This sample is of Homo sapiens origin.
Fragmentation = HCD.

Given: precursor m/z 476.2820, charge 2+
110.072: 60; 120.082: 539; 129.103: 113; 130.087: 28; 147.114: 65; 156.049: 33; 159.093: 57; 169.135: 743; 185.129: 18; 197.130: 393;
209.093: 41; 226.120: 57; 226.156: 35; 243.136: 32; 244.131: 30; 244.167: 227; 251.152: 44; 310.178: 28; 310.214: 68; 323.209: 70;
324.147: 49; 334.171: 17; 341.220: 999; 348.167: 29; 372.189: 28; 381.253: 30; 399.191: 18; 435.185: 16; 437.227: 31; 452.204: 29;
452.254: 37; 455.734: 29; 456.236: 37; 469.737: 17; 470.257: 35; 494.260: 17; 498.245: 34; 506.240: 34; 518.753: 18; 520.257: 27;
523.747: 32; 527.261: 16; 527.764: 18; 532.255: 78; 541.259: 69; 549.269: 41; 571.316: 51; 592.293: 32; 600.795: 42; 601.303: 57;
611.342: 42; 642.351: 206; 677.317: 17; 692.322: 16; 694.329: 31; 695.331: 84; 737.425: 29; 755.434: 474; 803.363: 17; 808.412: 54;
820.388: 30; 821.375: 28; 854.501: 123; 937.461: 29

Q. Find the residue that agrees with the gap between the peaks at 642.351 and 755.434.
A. The match is leucine or isoleucine (L/I): gap 113.083, residue mass 113.084.

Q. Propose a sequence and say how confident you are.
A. PVLATEPPK, 0.99

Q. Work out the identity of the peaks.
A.
* 147.114 = y1
* 244.167 = y2
* 341.220 = y3
* 470.257 = y4
* 571.316 = y5
* 642.351 = y6
* 755.434 = y7
* 854.501 = y8
* 197.130 = b2
* 310.214 = b3
* 381.253 = b4
* 611.342 = b6
* 129.103 = y1-H2O
* 130.087 = y1-NH3
* 226.156 = y2-H2O
* 323.209 = y3-H2O
* 452.254 = y4-H2O
* 737.425 = y7-H2O
* 169.135 = a2
* 185.129 = int LA
* 399.191 = int ATEP